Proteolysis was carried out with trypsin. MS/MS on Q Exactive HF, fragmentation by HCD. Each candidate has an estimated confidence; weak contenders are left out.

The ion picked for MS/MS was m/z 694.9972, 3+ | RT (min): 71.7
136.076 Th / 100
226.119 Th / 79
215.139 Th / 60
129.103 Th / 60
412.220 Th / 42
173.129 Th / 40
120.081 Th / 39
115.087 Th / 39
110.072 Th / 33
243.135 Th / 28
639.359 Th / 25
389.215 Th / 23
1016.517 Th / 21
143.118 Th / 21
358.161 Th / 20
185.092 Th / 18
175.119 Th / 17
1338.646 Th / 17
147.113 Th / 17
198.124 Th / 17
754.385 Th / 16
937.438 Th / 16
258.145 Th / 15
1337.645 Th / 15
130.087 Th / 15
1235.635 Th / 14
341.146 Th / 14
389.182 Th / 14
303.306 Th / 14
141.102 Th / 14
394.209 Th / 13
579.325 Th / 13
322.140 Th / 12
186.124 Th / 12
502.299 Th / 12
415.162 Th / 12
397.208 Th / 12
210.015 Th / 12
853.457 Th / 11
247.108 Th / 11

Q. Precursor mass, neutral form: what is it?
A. 2081.970 Da, i.e. (m/z − 1.00728) × 3.

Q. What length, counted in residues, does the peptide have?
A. It contains 17 residues.

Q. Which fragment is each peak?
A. 110.072 [imm. H]; 129.103 [y1-H2O]; 130.087 [y1-NH3]; 136.076 [imm. Y]; 147.113 [y1]; 198.124 [internal PQ-CO]; 215.139 [a2]; 226.119 [internal PQ]; 243.135 [b2]; 258.145 [y2-NH3]; 322.140 [internal YGT]; 341.146 [internal DPQ]; 358.161 [b3]; 389.182 [internal PQY]; 389.215 [y3]; 502.299 [y4]; 639.359 [y5]; 754.385 [y6]; 853.457 [y7]; 1016.517 [y8]; 1337.645 [y11]; 1338.646 [y11 M+1]

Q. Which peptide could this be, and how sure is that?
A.
  IEDPQYGTYYVDHLNQK (near certain, 99%)

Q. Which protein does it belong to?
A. Membrane-associated guanylate kinase, WW and PDZ domain-containing protein 3 (Magi3, Q9EQJ9), residues 351 to 367.

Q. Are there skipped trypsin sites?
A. None were missed.

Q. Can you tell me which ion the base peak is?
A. m/z 136.076 is imm. Y: the immonium ion of tyrosine.

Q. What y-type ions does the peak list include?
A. y1, y3, y4, y5, y6, y7, y8 and y11.